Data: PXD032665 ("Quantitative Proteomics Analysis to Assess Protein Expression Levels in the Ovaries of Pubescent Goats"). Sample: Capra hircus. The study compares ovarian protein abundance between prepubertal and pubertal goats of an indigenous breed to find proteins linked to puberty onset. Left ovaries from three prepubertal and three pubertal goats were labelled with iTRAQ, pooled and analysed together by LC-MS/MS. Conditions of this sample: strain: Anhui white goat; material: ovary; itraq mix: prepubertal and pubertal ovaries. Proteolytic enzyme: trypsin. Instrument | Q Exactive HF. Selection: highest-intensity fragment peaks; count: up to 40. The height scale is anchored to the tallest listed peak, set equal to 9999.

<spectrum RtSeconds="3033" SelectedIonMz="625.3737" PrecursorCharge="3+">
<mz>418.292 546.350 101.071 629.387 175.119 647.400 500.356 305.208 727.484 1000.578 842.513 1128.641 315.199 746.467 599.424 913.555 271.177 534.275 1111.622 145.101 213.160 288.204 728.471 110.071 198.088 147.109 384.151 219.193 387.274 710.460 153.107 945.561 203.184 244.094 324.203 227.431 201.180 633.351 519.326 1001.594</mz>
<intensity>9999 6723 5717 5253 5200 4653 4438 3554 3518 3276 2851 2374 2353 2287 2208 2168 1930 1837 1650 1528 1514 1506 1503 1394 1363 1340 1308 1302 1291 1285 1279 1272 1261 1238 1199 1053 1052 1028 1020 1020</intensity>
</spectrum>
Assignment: [+304.2054]-LQTVQSADQVLVLR
Confidence: very strong, 99%
Mods: an iTRAQ 8-plex tag on the N-terminus; Theoretical neutral mass: 1873.0940 Da; Precursor error: +2.8 ppm; Share of listed intensity explained: 74%; Precursor neutral mass: 1873.099 Da
Marked peaks: 175.119 is y(1) +R; 288.204 is y(2) +L; 387.274 is y(3) +V; 500.356 is y(4) +L; 599.424 is y(5) +V; 727.484 is y(6) +Q; 842.513 is y(7) +D; 913.555 is y(8) +A; 1000.578 is y(9) +S; 1128.641 is y(10) +Q; 418.292 is b(1) +[+304.2054]-L; 546.350 is b(2) +Q; 647.400 is b(3) +T; 746.467 is b(4) +V; 271.177 is y(2)-NH3; 710.460 is y(6)-NH3; 1111.622 is y(10)-NH3; 629.387 is b(3)-H2O; 728.471 is b(4)-H2O; 213.160 is int(VL); 244.094 is int(DQ); 101.071 is Q immonium